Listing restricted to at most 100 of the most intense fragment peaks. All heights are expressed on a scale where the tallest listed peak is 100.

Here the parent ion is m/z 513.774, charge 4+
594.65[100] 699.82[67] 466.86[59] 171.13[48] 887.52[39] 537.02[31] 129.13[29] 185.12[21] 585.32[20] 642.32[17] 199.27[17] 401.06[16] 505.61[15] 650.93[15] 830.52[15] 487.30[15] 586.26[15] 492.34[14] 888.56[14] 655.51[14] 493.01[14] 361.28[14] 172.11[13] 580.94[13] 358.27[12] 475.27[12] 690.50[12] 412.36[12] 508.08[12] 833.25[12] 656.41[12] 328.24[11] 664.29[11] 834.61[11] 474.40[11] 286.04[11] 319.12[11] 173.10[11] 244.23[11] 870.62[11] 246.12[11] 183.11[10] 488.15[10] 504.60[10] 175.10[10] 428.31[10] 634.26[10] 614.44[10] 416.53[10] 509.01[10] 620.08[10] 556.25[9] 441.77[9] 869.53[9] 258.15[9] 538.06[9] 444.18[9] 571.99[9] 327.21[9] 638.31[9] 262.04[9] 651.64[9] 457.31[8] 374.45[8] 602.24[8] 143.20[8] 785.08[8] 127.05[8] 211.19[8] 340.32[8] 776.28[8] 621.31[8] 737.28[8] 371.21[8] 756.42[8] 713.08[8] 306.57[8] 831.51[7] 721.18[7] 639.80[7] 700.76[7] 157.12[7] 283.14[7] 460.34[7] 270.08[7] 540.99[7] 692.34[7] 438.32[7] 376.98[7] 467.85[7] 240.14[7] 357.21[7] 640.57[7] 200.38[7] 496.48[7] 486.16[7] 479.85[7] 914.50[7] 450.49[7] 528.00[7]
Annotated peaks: 171.13 a2+, 199.27 b2+, 371.21 b4+, 466.86 y13+++, 475.27 y4-NH3+, 492.34 y4+, 537.02 y10++, 594.65 y11++, 650.93 y12++, 655.51 b7+, 699.82 y13++, 756.42 y14++, 785.08 y15++, 830.52 y7+, 831.51 y7+ 13C, 869.53 y8-H2O+, 887.52 y8+, 888.56 y8+ 13C
Proposed sequence: VVDGLGNPIDGKGPIQSTER (very strong, 99%)
Mods: none; Monoisotopic mass: 2051.0647 Da; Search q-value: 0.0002; Protein: ATP synthase subunit alpha (atpA, A9W2R3); Observed mass: 2051.067 Da

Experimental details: The biological source of the sample is Methylorubrum extorquens PA1. Recorded for this sample: strain: PA1; material: bacterial cells. Cleaved with trypsin. Which instrument and fragmentation? Orbitrap Fusion and HCD. Fragment masses are of low resolution, good to about 0.5 m/z.